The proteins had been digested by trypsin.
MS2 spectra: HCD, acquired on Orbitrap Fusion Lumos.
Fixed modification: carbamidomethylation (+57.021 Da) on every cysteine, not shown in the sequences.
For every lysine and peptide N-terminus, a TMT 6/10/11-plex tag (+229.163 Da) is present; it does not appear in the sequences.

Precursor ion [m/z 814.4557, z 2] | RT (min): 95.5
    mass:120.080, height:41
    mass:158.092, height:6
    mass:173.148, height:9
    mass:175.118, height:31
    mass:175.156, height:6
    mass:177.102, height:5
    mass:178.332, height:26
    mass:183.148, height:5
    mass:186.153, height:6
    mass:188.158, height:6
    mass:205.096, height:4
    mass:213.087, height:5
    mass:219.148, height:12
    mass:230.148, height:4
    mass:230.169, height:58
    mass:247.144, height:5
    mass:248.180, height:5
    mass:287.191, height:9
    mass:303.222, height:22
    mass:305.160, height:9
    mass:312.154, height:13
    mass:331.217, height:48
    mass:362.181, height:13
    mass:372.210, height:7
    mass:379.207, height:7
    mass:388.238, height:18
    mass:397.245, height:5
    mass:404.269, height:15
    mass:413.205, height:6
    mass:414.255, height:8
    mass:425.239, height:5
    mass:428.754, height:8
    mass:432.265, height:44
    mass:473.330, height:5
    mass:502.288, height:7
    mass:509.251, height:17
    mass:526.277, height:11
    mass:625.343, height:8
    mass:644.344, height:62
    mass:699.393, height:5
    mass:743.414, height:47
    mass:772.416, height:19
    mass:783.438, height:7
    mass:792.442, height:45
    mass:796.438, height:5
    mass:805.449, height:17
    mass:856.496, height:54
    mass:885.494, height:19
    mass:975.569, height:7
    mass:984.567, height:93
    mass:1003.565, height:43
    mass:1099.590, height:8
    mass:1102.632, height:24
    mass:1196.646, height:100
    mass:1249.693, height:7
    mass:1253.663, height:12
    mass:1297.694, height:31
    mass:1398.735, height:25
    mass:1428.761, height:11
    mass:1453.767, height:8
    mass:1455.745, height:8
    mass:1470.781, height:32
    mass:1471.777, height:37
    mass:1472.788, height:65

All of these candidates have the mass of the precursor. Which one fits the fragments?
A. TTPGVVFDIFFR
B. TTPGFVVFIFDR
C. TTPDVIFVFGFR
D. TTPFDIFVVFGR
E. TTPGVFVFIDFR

The answer is C.

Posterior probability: 99%
Peak labels: y1 (175.118) | y3 (379.207) | y4 (526.277) | y5 (625.343) | y6 (772.416) | y7 (885.494) | y8 (984.567) | y9 (1099.590) | y10 (1196.646) | y11 (1297.694) | b1 (331.217) | b2 (432.265) | b4 (644.344) | b5 (743.414) | b6 (856.496) | b7 (1003.565) | b8 (1102.632) | b9 (1249.693) | y1-17 (158.092) | y2-17 (305.160) | y3-17 (362.181) | y4-17 (509.251) | b2-18 (414.255) | a1 (303.222) | a2 (404.269) | a7 (975.569) | precursor-18(2+) (805.449) | int(FG-28) (177.102) | int(FG) (205.096) | int(PD) (213.087) | int(FV-28) (219.148) | int(FV) (247.144) | int(PDV) (312.154) | int(TPDV) (413.205) | int(PDVI) (425.239) | imm. F (120.080) | whole tag (230.169)